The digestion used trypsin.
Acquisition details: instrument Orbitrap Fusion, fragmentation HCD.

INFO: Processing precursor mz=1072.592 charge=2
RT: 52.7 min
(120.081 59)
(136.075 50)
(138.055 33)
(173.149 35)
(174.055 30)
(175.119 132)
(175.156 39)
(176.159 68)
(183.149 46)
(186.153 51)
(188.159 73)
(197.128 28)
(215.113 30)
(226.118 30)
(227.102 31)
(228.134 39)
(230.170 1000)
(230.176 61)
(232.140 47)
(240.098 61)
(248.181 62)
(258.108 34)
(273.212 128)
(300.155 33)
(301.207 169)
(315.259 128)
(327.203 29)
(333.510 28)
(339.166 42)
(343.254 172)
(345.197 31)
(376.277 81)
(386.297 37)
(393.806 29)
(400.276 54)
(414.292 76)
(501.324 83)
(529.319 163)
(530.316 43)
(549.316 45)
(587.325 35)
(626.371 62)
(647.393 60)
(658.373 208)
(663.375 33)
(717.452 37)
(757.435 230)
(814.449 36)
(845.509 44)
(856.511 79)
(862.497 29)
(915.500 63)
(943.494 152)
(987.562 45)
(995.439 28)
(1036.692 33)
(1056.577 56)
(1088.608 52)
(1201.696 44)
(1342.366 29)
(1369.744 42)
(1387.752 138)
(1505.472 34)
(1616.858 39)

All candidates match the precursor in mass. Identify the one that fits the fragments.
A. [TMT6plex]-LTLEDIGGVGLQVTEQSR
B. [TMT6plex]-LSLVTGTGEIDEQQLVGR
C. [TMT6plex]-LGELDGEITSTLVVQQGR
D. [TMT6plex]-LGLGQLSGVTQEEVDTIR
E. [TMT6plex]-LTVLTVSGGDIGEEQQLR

[TMT6plex]-LGELDGEITSTLVVQQGR, labeled C. Ion types: b and y; matched: 3 for A, 3 for B, 14 for C, 3 for D and 2 for E.

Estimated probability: 99%
Assigned peaks: y1 +R = 175.119, y2 +G = 232.140, y5 +VQQ = 587.325, y9 = 987.562, y10 +T = 1088.608, y11 +I = 1201.696, y13 +GE = 1387.752, b1 +[TMT6plex]-L = 343.254, b2 +G = 400.276, b3 +E = 529.319, b5 +LD = 757.435, b6 +G = 814.449, b7 +E = 943.494, b8 +I = 1056.577, y2-NH3 = 215.113, y13-H2O = 1369.744, a1 = 315.259, a3 = 501.324, a7 = 915.500, GEL internal = 300.155, VVQ internal = 327.203, intact tag = 230.170